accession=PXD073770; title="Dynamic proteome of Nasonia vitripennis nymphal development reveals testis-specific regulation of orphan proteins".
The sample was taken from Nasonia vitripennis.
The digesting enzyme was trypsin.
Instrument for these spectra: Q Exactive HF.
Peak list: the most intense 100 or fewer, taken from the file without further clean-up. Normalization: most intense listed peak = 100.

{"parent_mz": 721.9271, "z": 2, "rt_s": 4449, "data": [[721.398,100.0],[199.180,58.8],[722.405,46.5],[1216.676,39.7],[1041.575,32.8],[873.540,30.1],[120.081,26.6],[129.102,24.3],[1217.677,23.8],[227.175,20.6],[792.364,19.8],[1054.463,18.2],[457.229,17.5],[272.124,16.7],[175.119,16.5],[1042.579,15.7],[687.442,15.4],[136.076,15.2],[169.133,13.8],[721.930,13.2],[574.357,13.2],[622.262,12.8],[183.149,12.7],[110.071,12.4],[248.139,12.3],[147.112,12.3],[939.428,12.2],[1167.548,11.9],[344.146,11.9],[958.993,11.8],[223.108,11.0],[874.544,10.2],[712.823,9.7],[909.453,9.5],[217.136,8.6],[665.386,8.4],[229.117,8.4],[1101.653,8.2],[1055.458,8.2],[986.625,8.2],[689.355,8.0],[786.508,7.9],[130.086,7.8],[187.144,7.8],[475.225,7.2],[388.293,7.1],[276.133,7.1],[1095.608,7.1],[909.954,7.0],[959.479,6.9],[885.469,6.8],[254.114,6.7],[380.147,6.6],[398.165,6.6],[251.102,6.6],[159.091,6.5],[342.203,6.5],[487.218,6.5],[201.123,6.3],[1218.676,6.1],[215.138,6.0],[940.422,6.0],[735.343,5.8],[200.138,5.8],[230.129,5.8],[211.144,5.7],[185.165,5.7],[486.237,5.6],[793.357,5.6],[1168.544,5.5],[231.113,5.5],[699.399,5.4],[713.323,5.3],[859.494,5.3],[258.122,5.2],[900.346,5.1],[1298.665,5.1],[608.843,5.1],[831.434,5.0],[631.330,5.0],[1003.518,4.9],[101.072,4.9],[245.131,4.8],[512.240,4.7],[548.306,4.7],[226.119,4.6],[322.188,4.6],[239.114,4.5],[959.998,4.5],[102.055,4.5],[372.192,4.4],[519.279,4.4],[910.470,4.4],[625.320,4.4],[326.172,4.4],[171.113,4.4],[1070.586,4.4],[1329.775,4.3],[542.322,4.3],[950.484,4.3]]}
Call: IIDDLSVIADKLK
Posterior probability: 0.99
Modified residues: none | Precursor mass error: +0.3 ppm | Explained intensity: 33% | Bonds covered: 10 of 12 | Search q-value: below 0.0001 | Stretches of unproven order: A9-D10, K11-L12
Peak identities: y1 147.112, y3 388.293, y5 574.357, y6 687.442, y7 786.508, y8 873.540, y9 986.625, y10 1101.653, y11 1216.676, y11^2 608.843, y12 1329.775, y12^2 665.386, b2 227.175, b3 342.203, b4 457.229, y1-H2O 129.102, y1-NH3 130.086, y10-H2O^2 542.322, a2 199.180, parent^2 721.930, internal-IDD 344.146, y8 13C 874.544, y11 13C 1217.677, y11 13C2 1218.676
Likely co-fragmented peptide: QFIDFGLSAC(cam)ER (2+), giving y1 175.119, b2 276.133, y5 622.262, y6 735.343, y7 792.364, y9 1054.463, y10 1167.548